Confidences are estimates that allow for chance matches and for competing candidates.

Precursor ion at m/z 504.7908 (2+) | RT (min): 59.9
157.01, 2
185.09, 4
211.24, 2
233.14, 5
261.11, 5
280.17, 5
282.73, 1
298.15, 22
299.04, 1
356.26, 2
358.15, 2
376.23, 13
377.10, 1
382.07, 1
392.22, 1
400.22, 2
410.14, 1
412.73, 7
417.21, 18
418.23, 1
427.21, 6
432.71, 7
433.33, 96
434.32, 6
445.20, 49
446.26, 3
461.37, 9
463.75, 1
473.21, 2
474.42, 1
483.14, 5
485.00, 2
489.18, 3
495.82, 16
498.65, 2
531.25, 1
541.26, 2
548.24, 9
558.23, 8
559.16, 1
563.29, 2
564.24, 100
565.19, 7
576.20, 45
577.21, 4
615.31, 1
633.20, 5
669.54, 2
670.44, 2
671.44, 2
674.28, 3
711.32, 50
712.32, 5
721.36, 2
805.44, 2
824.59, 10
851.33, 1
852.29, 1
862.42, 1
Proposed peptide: SPLFMGK[+229.1629] (prob. 99%)
Modified residues: a TMT 6/10/11-plex tag on K7 | Calculated monoisotopic mass: 1007.5677 Da | Mass error: -0.6 ppm | Bonds covered: 6 of 6 | Species: Homo sapiens | Precursor neutral mass: 1007.567 Da
Peak assignments:
185.09  b2
280.17  b3-H2O
298.15  b3
376.23  y1
377.10  y1 M+1
412.73  y5^2+
417.21  a4
427.21  b4-H2O
433.33  y2
434.32  y2 M+1
445.20  b4
446.26  b4 M+1
461.37  y6^2+
495.82  prec-H2O^2+
548.24  a5
558.23  b5-H2O
559.16  b5-H2O M+1
564.24  y3
565.19  y3 M+1
576.20  b5
577.21  b5 M+1
633.20  b6
711.32  y4
712.32  y4 M+1
824.59  y5

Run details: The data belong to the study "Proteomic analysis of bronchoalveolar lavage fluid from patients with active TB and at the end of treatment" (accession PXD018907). The material is from Homo sapiens. Digestion was done with trypsin. Instrument = Orbitrap Fusion Lumos; fragmentation = CID. Expect fragment mass errors of up to 0.5 m/z.